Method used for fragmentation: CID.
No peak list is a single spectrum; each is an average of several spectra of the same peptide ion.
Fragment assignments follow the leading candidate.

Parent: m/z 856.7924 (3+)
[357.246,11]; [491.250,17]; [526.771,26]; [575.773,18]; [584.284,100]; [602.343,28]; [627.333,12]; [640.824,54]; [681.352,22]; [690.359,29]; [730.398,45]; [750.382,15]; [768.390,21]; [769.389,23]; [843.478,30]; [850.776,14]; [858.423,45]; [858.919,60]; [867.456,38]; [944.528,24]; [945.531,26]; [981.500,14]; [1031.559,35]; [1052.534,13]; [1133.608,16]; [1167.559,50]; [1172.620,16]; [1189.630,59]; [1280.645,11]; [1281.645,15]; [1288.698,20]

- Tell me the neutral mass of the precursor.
  Multiplying (m/z − 1.00728) by 3 gives a neutral mass of 2567.355 Da.

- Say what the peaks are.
  357.246 = y(3); 602.343 = y(6); 730.398 = y(7); 843.478 = y(8); 944.528 = y(9); 1031.559 = y(10); 1189.630 = y(12); 1288.698 = y(13); 681.352 = b(7); 768.390 = b(8); 867.456 = b(9); 981.500 = b(10); 491.250 = b(10)++; 1052.534 = b(11); 526.771 = b(11)++; 1167.559 = b(12); 584.284 = b(12)++; 1280.645 = b(13); 640.824 = b(13)++; 690.359 = b(14)++; 769.389 = b(16)++; 750.382 = b(8)-H2O; 575.773 = b(12)-NH3++; 850.776 = p-H2O+++; 945.531 = y(9) M+1; 1281.645 = b(13) M+1

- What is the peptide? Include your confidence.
  1) RPAAPTSSVNADIVGTSTLQSASLPK (99%)

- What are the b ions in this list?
  b7, b8, b9, b10, b11, b12, b13, b14 and b16.

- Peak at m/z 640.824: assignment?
  The m/z 640.824 peak is b(13)++, meaning the first 13 residues (RPAAPTSSVNADI), charge 2+.